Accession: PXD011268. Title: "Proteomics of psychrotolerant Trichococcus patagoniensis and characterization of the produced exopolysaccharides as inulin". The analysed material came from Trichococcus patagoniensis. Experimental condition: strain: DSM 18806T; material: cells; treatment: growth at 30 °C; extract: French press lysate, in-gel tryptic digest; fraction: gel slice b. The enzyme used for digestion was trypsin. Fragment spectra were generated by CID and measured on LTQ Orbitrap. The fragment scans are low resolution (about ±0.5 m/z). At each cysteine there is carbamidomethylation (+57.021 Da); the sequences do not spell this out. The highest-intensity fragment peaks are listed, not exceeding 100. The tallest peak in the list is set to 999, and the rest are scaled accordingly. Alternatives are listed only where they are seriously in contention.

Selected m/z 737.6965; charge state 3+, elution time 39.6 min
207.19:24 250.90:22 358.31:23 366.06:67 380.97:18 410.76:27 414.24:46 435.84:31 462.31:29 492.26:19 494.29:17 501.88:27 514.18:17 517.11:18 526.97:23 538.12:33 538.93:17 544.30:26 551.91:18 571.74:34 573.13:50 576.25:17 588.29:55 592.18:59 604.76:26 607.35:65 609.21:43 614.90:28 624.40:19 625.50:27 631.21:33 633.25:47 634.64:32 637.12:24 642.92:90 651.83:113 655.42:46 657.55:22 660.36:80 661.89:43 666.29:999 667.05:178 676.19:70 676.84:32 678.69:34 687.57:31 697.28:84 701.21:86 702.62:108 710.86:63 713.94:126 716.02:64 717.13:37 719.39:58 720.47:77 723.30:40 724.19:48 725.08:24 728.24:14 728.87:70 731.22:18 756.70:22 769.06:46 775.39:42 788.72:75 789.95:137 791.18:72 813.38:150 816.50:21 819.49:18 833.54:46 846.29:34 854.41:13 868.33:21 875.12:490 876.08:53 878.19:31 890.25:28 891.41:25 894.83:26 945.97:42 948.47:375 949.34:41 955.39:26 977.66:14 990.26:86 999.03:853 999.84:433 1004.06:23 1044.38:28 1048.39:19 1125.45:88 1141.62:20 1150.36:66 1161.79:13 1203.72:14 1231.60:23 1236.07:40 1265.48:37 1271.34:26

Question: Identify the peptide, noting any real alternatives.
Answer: TITM(+15.99)GISLLDCIDSDGEKAR
Conf.: almost certain
Next best: n/a

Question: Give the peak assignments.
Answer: y18³⁺ at 666.29, y14²⁺ at 789.95, y16²⁺ at 875.12, y17²⁺ at 948.47, y9 at 990.26, y18²⁺ at 999.03, y10 at 1150.36, y11 at 1265.48